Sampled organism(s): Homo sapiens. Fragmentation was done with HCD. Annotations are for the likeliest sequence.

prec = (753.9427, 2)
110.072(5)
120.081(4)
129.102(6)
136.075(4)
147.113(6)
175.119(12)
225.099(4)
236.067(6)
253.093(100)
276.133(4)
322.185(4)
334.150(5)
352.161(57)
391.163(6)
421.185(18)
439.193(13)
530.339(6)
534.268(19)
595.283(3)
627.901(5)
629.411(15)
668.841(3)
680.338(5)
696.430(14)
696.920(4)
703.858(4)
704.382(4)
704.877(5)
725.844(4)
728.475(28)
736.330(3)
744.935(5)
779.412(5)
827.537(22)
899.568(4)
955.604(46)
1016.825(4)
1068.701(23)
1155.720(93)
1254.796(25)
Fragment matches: 110.072: immonium H; 175.119: y1+; 225.099: a2+; 253.093: b2+; 334.150: b3-H2O+; 352.161: b3+; 421.185: b4-H2O+; 439.193: b4+; 530.339: y4+; 534.268: b5-H2O+; 627.901: y11++; 629.411: y5+; 680.338: b6+; 696.430: y12++; 728.475: y6+; 744.935: prec-H2O++; 779.412: b7+; 827.537: y7+; 955.604: y8+; 1068.701: y9+; 1155.720: y10+; 1254.796: y11+
Call: DHVSIQVVVVQKR - very high, 99%
Mods: none | Formula: C66H115N21O19 | Monoisotopic mass: 1505.8678 Da | Share of listed intensity explained: 87% | Bond coverage: 10 of 12 | From protein: Alpha-parvin (PARVA, Q9NVD7) | Observed mass: 1505.871 Da | Residues whose order the peaks leave open: V10-K12